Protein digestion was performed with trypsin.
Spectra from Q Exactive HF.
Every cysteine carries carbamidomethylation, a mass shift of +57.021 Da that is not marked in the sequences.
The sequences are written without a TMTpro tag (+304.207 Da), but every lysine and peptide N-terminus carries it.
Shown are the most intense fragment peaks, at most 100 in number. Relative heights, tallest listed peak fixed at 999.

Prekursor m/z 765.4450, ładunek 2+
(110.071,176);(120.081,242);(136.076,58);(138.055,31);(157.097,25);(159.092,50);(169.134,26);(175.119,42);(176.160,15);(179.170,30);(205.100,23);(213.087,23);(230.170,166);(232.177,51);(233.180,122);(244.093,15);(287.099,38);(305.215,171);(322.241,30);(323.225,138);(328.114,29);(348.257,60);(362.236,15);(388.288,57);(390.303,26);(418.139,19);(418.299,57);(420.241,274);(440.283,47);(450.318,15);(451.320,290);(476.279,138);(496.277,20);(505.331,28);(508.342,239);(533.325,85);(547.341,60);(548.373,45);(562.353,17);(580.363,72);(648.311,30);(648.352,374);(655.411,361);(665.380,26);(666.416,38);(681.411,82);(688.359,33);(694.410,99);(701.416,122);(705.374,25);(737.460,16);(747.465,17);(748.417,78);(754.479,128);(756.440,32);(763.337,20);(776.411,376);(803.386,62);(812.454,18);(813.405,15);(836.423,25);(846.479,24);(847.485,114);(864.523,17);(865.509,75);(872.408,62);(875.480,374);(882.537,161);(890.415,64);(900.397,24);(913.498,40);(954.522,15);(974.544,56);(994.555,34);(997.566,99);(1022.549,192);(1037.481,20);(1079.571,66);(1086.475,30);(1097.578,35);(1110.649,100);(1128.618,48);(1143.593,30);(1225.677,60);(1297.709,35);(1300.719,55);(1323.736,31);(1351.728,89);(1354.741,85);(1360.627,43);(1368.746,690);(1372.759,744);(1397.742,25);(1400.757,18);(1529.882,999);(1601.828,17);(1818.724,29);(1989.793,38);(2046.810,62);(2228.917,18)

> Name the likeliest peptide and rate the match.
{"DIDQVFGK": "confident"}

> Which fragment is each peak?
451.320 → y1
508.342 → y2
655.411 → y3
754.479 → y4
882.537 → y5
997.566 → y6
1110.649 → y7
420.241 → b1
533.325 → b2
648.352 → b3
776.411 → b4
875.480 → b5
1022.549 → b6
1079.571 → b7
865.509 → y5-NH3
505.331 → a2
748.417 → a4
847.485 → a5
994.555 → a6
756.440 → precursor-H2O²⁺
1529.882 → precursor
120.081 → imm F
305.215 → whole tag

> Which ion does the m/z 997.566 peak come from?
The ion y6 gives the peak at m/z 997.566; it corresponds to the last 6 residues (DQVFGK), charge 1+.

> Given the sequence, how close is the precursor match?
Error +0.5 ppm vs. calculated m/z 765.4446.